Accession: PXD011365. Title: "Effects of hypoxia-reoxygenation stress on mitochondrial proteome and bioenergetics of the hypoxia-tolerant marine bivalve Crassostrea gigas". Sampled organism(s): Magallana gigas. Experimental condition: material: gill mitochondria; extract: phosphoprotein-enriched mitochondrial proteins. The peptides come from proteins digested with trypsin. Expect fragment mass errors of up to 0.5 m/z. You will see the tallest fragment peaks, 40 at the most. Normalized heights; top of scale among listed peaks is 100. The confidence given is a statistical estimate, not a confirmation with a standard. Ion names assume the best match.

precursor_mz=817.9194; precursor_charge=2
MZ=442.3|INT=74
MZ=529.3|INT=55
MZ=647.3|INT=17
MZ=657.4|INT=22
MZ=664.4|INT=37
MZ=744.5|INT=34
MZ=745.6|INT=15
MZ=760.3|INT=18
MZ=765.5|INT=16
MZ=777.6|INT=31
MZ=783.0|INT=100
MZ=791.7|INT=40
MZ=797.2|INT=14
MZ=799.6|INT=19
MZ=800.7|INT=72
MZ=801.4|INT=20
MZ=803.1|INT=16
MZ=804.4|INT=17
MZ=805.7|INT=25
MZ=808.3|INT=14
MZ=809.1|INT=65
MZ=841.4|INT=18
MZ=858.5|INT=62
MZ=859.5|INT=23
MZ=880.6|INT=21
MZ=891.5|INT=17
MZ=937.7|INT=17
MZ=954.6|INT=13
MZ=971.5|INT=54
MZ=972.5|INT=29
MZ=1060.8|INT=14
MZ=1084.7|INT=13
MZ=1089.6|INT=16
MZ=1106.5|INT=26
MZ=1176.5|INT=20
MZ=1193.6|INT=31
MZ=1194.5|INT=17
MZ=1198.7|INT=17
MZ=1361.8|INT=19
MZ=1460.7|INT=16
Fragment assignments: 442.3 [y4]; 529.3 [y5 +S]; 657.4 [y6 +Q]; 744.5 [y7 +S]; 858.5 [y8 +N]; 971.5 [y9 +L]; 1084.7 [y10 +L]; 1198.7 [y11 +N]; 1361.8 [y12 +Y]; 664.4 [b5]; 777.6 [b6 +L]; 891.5 [b7 +N]; 1106.5 [b9 +SQ]; 1193.6 [b10 +S]; 1460.7 [b13 +PAV]; 841.4 [y8-NH3]; 954.6 [y9-NH3]; 647.3 [b5-NH3]; 760.3 [b6-NH3]; 1089.6 [b9-NH3]; 1176.5 [b10-NH3]; 809.1 [precursor-H2O++]; 745.6 [y7 13C]; 859.5 [y8 13C]; 972.5 [y9 13C]; 1194.5 [b10 13C]
Peptide candidates: {"C[Carbamidomethyl]IYNLLNSQSPAVR": "99%"}
Molecular formula: C70H115N21O22S
Theoretical neutral mass: 1633.8246 Da
Precursor mass error: -0.2 ppm
Bonds covered: 10 of 13
Neutral mass: 1633.824 Da